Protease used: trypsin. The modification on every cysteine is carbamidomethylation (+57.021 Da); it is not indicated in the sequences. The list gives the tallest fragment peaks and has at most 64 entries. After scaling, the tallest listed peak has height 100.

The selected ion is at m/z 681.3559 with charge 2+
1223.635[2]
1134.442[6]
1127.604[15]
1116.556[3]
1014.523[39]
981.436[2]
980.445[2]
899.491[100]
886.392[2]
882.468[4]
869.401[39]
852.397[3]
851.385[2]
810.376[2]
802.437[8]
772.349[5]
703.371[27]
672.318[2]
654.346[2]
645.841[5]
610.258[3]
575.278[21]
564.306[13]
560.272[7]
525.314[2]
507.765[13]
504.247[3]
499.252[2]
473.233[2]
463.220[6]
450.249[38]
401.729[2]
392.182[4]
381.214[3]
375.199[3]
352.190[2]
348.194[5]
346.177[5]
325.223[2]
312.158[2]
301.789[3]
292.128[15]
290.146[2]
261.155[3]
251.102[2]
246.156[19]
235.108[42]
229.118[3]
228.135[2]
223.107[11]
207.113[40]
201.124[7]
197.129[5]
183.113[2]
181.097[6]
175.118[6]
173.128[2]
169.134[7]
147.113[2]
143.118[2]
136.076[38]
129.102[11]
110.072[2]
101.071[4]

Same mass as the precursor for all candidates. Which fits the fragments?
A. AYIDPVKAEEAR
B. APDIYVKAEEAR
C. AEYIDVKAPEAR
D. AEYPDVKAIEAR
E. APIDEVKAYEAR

It's A: AYIDPVKAEEAR. In terms of matched b and y ions, the counts are 21 for A, 12 for B, 5 for C, 5 for D and 5 for E.

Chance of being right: 99%
Fragment assignments: 136.076: Y immonium, 169.134: internal PV-CO, 175.118: y_1, 197.129: internal PV, 201.124: internal ID-CO, 207.113: a_2, 229.118: internal ID, 235.108: b_2, 246.156: y_2, 312.158: internal DPV, 325.223: internal PVK, 348.194: b_3, 352.190: y_6++, 375.199: y_3, 392.182: internal YID, 401.729: y_7++, 450.249: y_8++, 463.220: b_4, 499.252: y_9-NH3++, 504.247: y_4, 507.765: y_9++, 560.272: b_5, 564.306: y_10++, 575.278: y_5, 645.841: y_11++, 654.346: internal PVKAEE, 703.371: y_6, 802.437: y_7, 882.468: y_8-NH3, 899.491: y_8, 1014.523: y_9, 1116.556: b_10, 1127.604: y_10